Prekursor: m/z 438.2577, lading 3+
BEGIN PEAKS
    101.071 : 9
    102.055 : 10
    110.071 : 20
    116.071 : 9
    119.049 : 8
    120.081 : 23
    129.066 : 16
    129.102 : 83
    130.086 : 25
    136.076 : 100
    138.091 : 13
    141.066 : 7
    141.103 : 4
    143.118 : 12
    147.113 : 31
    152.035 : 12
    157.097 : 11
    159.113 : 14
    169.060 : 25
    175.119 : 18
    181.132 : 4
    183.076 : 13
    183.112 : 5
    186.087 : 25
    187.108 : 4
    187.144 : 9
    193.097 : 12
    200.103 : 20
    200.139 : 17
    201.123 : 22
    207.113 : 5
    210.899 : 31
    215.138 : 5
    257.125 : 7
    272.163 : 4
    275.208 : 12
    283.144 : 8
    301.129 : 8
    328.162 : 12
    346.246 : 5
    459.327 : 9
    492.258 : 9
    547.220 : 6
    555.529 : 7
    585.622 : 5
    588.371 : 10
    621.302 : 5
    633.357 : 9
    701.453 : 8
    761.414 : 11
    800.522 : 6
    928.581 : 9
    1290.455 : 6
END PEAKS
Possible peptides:
1. GQAQQVIELAKK (confidence 0.99)
Modifications: none; Monoisotopic mass: 1311.7510 Da; Mass error: +0.2 ppm; Bond coverage: 10 of 11; Organism: Bacillus subtilis; Neutral mass: 1311.751 Da
Fragment assignments:
BEGIN PEAKS
    101.071 : 9 "imm Q"
    102.055 : 10 "imm E"
    110.071 : 20 "none"
    116.071 : 9 "none"
    119.049 : 8 "none"
    120.081 : 23 "none"
    129.066 : 16 "none"
    129.102 : 83 "y1-H2O"
    130.086 : 25 "y1-NH3"
    136.076 : 100 "none"
    138.091 : 13 "none"
    141.066 : 7 "none"
    141.103 : 4 "none"
    143.118 : 12 "none"
    147.113 : 31 "y1"
    152.035 : 12 "none"
    157.097 : 11 "none"
    159.113 : 14 "none"
    169.060 : 25 "b2-NH3"
    175.119 : 18 "none"
    181.132 : 4 "none"
    183.076 : 13 "none"
    183.112 : 5 "none"
    186.087 : 25 "b2"
    187.108 : 4 "none"
    187.144 : 9 "none"
    193.097 : 12 "none"
    200.103 : 20 "none"
    200.139 : 17 "none"
    201.123 : 22 "none"
    207.113 : 5 "none"
    210.899 : 31 "none"
    215.138 : 5 "none"
    257.125 : 7 "b3"
    272.163 : 4 "none"
    275.208 : 12 "y2"
    283.144 : 8 "none"
    301.129 : 8 "none"
    328.162 : 12 "internal QAQ"
    346.246 : 5 "y3"
    459.327 : 9 "y4"
    492.258 : 9 "none"
    547.220 : 6 "none"
    555.529 : 7 "none"
    585.622 : 5 "none"
    588.371 : 10 "y5"
    621.302 : 5 "none"
    633.357 : 9 "none"
    701.453 : 8 "y6"
    761.414 : 11 "none"
    800.522 : 6 "y7"
    928.581 : 9 "y8"
    1290.455 : 6 "none"
END PEAKS

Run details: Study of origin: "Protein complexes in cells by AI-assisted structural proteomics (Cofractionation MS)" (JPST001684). The origin of the sample is Bacillus subtilis subsp. subtilis str. 168. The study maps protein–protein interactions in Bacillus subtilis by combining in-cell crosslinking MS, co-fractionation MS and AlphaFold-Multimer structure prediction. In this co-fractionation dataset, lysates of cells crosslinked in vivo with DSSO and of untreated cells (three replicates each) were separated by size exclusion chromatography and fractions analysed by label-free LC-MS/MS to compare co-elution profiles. Conditions of this sample: strain: 168. Enzyme used for proteolysis: trypsin. MS/MS acquired on Q Exactive.